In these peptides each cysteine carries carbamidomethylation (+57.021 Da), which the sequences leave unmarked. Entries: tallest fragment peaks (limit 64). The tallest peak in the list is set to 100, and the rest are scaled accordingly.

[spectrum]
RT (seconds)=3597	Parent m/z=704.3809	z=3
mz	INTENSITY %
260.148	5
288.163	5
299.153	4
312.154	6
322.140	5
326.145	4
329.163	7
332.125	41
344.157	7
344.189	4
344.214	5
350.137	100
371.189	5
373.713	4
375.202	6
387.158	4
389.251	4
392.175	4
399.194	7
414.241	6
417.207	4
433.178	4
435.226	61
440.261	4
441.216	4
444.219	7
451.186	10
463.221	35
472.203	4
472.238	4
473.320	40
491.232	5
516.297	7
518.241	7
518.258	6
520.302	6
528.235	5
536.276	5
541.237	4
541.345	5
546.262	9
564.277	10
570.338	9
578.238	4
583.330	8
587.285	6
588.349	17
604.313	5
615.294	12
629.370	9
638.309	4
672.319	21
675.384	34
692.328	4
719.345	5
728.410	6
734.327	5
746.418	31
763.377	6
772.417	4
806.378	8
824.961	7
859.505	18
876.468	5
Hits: {"FSDITQNFLSVLASN(deam)GRLK": "99%"}
Mods: deamidation on N15
Molecular formula: C94H151N25O30
Calculated mass: 2110.1059 Da
Intensity explained: 64%
Backbone bonds with an ion: 10 of 18
Observed mass: 2110.121 Da
Assignments:
473.320 → y4
588.349 → y5
675.384 → y6
746.418 → y7
373.713 → y7 2+
859.505 → y8
824.961 → y15 2+
350.137 → b3
463.221 → b4
564.277 → b5
692.328 → b6
806.378 → b7
728.410 → y7-H2O
332.125 → b3-H2O
546.262 → b5-H2O
322.140 → a3
435.226 → a4
536.276 → a5
326.145 → internal TQN-H2O
344.157 → internal TQN
375.202 → internal NFL

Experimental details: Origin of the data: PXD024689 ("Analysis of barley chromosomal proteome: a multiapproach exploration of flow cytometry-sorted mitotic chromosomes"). The material is from Hordeum vulgare. The sample: strain: Morex. Peptides were generated by digestion with trypsin. Recorded on maXis.